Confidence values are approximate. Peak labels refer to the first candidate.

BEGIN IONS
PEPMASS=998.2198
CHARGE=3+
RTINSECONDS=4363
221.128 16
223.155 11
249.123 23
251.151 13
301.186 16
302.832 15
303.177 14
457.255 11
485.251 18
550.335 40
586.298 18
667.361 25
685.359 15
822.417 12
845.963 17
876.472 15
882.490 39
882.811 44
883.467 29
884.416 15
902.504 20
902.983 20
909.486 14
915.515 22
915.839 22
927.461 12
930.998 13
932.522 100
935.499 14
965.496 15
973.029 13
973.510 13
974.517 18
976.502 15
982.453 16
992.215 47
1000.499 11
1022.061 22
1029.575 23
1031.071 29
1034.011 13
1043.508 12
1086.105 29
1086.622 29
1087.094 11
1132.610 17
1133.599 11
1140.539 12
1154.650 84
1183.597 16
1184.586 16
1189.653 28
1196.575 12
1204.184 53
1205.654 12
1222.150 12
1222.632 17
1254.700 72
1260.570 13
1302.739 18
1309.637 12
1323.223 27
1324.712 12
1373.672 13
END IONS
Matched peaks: 550.34: y4, 932.52: y8, 1189.65: y11 +GSL, 1302.74: y12 +L, 973.03: y17²⁺, 1029.58: y18²⁺ +L, 1086.11: y19²⁺ +L, 1154.65: y20²⁺ +H, 1204.18: y21²⁺ +V, 1254.70: y22²⁺ +T, 1323.22: y23²⁺ +H, 882.49: y23³⁺, 915.52: y24³⁺ +V, 249.12: b2 +TF, 485.25: b4 +VH, 586.30: b5 +T, 685.36: b6 +V, 822.42: b7 +H, 935.50: b8 +L, 845.96: b14²⁺, 902.50: b15²⁺ +L, 931.00: b16²⁺ +G, 974.52: b17²⁺ +S, 1031.07: b18²⁺ +L, 1222.15: b22²⁺, 667.36: b6-H2O, 1022.06: b18-H2O²⁺, 221.13: a2, 457.26: a4, 992.22: precursor-H2O³⁺, 223.16: int HL-CO, 251.15: int HL
Sequence: TFVHTVHLLQRQTELGSLPVADVLYR
Chance of being right: 99%
Could also be: n/a
PTMs: none | Monoisotopic mass: 2991.6294 Da | Mass error: +2.7 ppm | Backbone bonds with an ion: 14 of 25 | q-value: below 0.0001 | Source protein: HECT domain E3 ubiquitin protein ligase 4 (Hectd4, E9Q2E4) | Location: 240-265 | Measured neutral mass: 2991.638 Da | Order not shown by the fragments: T1-F2, Q10-E14, P19-D22, V23-R26

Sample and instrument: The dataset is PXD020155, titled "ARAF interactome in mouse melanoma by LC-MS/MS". This sample is of Mus musculus origin. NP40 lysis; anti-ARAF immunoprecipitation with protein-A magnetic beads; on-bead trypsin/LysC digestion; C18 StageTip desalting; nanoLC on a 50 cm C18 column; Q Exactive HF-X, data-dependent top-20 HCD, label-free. Sample conditions: strain: NRAS-mutated mouse melanoma cells; material: cultured melanoma cells; medium: HAM F-12 with 10% fetal bovine serum; extract: anti-ARAF immunoprecipitation, on-bead tryptic digest. The protease used was trypsin. Recorded with HCD fragmentation (instrument: Q Exactive HF-X).